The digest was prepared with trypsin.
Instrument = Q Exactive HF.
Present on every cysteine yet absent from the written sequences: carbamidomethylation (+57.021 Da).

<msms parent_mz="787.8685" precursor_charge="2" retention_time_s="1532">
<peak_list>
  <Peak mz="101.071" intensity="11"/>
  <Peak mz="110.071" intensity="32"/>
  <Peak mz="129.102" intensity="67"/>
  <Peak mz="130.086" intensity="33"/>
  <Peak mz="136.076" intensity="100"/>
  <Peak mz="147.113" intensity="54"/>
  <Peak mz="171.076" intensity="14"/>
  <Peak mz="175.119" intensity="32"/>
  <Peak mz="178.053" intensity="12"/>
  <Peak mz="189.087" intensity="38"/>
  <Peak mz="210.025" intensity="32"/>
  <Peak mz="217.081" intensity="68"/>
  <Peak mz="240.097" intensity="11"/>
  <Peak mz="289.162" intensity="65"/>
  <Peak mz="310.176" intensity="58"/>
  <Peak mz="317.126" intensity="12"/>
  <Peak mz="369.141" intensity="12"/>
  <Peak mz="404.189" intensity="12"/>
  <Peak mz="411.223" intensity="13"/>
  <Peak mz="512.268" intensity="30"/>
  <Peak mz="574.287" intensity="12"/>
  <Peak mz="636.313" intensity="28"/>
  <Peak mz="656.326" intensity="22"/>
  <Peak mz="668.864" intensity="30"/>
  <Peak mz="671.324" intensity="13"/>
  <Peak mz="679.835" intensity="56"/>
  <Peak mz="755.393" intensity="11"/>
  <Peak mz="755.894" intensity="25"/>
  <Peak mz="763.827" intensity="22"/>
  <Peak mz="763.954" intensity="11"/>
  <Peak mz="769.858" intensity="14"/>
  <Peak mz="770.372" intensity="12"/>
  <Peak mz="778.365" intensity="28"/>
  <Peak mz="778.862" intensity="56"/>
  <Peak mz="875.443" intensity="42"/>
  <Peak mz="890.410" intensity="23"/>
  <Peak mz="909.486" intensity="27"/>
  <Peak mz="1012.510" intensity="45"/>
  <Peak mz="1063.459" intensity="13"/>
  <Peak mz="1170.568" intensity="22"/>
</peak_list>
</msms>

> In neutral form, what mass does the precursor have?
The expression (m/z − 1.00728) × 2 evaluates to 1573.722 Da.

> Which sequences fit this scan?
TDSTGTHSLYTTYK
Probability correct: 0.99
Could also be: none in contention

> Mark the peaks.
110.071 [imm. H] | 129.102 [y1-H2O] | 130.086 [y1-NH3] | 136.076 [imm. Y] | 147.113 [y1] | 189.087 [a2] | 217.081 [b2] | 310.176 [y2] | 411.223 [y3] | 512.268 [y4] | 636.313 [y11++] | 671.324 [y12-NH3++] | 679.835 [y12++] | 778.862 [precursor-H2O++] | 875.443 [y7] | 1012.510 [y8] | 1063.459 [b10] | 1170.568 [y10]